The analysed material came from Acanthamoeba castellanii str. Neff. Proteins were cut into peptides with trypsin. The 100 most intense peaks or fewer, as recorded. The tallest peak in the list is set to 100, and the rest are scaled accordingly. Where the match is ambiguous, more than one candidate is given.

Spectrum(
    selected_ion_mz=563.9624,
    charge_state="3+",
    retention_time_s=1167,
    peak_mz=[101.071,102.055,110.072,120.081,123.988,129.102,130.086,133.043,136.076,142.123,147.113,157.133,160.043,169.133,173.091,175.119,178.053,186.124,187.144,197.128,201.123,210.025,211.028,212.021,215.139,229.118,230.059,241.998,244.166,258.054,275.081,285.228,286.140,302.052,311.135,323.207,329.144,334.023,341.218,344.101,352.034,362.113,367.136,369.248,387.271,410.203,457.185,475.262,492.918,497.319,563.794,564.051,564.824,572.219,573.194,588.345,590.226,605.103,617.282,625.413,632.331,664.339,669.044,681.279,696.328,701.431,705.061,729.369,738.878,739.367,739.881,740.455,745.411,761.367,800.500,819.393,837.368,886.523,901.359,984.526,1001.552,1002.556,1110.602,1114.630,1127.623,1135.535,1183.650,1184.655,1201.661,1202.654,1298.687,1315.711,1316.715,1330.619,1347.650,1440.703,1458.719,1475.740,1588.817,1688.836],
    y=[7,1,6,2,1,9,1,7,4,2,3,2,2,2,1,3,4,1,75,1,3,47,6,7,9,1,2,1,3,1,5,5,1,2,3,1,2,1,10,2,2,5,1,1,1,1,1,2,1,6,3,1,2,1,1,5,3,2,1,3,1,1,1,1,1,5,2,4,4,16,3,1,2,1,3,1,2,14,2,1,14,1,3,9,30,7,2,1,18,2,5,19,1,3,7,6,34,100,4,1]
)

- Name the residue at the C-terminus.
  K = lysine.

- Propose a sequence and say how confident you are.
  TIC[Carbamidomethyl]NSLDFNKRPPK
Confidence in the match: very high

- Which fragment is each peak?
  immonium F	120.081
y1-H2O	129.102
y1-NH3	130.086
immonium C(cam)	133.043
y1	147.113
a2	187.144
b2-H2O	197.128
int. SL	201.123
b2	215.139
int. LD	229.118
y2	244.166
int. C[Carbamidomethyl]N	275.081
y3-H2O	323.207
y3	341.218
int. C[Carbamidomethyl]NS-H2O	344.101
int. C[Carbamidomethyl]NS	362.113
y4	497.319
y5	625.413
y12-H2O 2+	729.369
y7	886.523
y8-NH3	984.526
y8	1001.552
y8 13C	1002.556
y9	1114.630
y10-H2O	1183.650
y10-H2O 13C	1184.655
y10	1201.661
y10 13C	1202.654
y11-NH3	1298.687
y11	1315.711
y11 13C	1316.715
y12-NH3	1458.719
y12	1475.740
y13	1588.817